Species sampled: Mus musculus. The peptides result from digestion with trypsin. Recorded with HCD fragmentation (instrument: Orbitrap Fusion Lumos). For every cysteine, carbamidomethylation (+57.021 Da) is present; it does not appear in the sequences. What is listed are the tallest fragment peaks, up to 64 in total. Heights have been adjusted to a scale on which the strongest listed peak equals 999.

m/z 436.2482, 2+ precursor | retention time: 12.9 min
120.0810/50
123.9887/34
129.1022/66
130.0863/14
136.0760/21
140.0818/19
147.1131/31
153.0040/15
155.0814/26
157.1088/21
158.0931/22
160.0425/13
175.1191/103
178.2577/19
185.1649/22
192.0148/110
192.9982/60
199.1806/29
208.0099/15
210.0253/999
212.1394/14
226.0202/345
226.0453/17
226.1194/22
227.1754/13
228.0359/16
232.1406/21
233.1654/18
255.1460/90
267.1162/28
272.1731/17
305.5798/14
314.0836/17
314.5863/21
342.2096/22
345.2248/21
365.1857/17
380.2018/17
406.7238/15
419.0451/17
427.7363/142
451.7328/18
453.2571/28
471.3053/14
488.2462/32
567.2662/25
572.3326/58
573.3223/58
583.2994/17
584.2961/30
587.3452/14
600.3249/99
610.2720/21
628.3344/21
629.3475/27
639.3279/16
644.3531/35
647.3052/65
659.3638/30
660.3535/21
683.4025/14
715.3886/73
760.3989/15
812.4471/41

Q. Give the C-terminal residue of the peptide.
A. The residue is arginine (R).

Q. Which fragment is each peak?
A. 120.0810 -> immonium F | 157.1088 -> y1-H2O | 158.0931 -> y1-NH3 | 175.1191 -> y1 | 226.1194 -> int. APG | 255.1460 -> y2-NH3 | 272.1731 -> y2 | 427.7363 -> p-NH3++ | 453.2571 -> b5 | 572.3326 -> a6 | 583.2994 -> b6-NH3 | 600.3249 -> b6 | 644.3531 -> y6 | 715.3886 -> y7

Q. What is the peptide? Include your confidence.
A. RAAPGFPR
Confidence: confident

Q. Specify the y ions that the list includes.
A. y1, y2, y6 and y7.

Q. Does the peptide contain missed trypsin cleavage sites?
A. 1 missed, following R1.